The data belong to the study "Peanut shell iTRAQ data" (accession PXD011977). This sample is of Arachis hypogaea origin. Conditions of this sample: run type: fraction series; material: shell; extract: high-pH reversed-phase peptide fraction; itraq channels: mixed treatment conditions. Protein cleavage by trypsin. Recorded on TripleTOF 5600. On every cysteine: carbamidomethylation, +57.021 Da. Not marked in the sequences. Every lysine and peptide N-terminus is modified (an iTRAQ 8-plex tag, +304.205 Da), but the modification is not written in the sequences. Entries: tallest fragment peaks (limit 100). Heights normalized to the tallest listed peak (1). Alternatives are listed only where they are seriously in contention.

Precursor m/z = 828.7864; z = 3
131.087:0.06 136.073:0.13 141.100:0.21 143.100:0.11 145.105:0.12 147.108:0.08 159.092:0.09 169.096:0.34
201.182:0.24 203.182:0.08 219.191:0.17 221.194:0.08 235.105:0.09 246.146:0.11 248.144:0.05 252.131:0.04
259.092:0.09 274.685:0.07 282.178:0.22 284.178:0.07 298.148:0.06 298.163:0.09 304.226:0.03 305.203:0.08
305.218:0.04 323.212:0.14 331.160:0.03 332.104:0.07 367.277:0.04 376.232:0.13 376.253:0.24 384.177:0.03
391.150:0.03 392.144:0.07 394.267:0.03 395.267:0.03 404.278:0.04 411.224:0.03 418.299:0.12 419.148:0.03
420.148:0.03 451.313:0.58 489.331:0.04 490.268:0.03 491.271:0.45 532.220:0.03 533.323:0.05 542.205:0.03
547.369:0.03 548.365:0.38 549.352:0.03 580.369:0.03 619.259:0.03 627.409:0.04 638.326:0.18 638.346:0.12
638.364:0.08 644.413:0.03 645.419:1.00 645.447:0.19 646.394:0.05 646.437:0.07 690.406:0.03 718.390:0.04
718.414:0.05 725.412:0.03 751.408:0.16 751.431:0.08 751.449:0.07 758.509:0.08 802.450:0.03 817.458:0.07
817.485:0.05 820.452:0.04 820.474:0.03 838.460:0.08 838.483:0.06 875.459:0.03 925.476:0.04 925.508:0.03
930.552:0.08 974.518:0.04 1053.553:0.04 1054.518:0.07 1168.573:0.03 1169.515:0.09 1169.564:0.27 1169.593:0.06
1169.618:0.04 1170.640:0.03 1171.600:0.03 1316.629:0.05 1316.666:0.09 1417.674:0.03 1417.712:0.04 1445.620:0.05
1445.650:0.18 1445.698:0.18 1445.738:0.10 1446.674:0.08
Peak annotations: {"y1": 451.313, "y2": 548.365, "y2++": 274.685, "y3": 645.419, "y3++": 323.212, "y4": 758.509, "b1": 376.253, "b2": 491.271, "b3": 638.346, "b4": 751.431, "b5": 838.460, "b6": 925.508, "b7": 1054.518, "b8": 1169.564, "b9": 1316.629, "b10": 1445.650, "y3-H2O": 627.409, "b5-H2O": 820.452, "a10": 1417.674, "internal PAL": 282.178, "internal SED": 332.104, "internal EDF": 392.144, "internal PALI": 395.267, "internal EPAL": 411.224}
Best candidate: AN(deam)FLSSEDFEPALIPPK
Conf.: 99%
Calculated mass: 2483.3409 Da
Measured neutral mass: 2483.337 Da